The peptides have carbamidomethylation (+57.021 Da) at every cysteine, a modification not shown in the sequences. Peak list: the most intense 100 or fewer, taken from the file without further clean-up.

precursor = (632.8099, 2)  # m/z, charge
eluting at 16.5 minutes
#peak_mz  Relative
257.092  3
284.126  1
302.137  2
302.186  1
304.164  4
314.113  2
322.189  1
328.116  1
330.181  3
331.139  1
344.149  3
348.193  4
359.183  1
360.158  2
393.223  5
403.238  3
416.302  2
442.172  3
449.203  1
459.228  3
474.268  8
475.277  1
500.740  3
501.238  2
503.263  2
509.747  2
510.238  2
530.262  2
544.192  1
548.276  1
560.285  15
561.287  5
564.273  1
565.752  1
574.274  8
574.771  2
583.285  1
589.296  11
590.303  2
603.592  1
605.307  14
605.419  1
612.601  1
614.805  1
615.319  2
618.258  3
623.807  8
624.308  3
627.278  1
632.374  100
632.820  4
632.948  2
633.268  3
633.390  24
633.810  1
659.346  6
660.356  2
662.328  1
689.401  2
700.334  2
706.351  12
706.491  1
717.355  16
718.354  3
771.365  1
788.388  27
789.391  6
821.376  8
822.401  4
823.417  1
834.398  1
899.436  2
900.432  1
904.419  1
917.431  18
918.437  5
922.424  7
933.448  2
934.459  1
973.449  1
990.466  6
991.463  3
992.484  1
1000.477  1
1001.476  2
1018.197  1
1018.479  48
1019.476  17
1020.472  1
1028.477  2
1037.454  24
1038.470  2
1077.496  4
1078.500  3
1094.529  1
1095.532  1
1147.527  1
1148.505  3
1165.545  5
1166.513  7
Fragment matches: {"1018.479": "y9", "788.388": "y7", "917.431": "y8", "1019.476": "y9 iso1", "717.355": "y6", "589.296": "y5", "474.268": "y4", "623.807": "precursor-H2O++", "574.274": "y10-H2O++", "789.391": "y7 iso1", "918.437": "y8 iso1", "1165.545": "y10", "304.164": "y2", "348.193": "b3", "1148.505": "y10-NH3", "718.354": "y6 iso1", "330.181": "b3-H2O", "403.238": "y3", "500.740": "y9-H2O++", "624.308": "precursor-H2O++ iso1", "459.228": "y8++", "574.771": "y10-H2O++ iso1", "899.436": "y8-H2O", "509.747": "y9++", "700.334": "y6-NH3", "302.137": "int(TEA)", "501.238": "y9-H2O++ iso1", "530.262": "b5-H2O", "590.303": "y5 iso1", "1001.476": "y9-NH3", "1020.472": "y9 iso2", "1000.477": "y9-H2O", "284.126": "int(TEA-H2O)", "449.203": "int(FTEA)", "1147.527": "y10-H2O", "583.285": "y10++", "900.432": "y8-H2O iso1", "771.365": "y7-NH3", "359.183": "y6++", "548.276": "b5"}
Possible identities:
* VFTEAQDAVER (99%)
Error: -3.4 ppm; Explained intensity: 42%; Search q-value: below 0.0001; Source protein: Polyketide synthase type I (MXAN_3621, Q1D6B5); Protein positions: 556-566; Precursor neutral mass: 1263.605 Da; Order not fixed by the main ion series: E10-R11
Probable second peptide in the scan: VEDTDTPDAFR, charge 2, m/z 633.28; its peaks: y2 322.189, b3 344.149, y3 393.223, y5 605.307, y6 706.351, y7 821.376, y8 922.424, y9 1037.454

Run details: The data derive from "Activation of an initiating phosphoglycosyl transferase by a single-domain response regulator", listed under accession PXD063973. Taxonomy: Myxococcus xanthus DK 1622. enzyme=trypsin. The mass spectrometer used was Orbitrap Exploris 480, with HCD as the fragmentation method.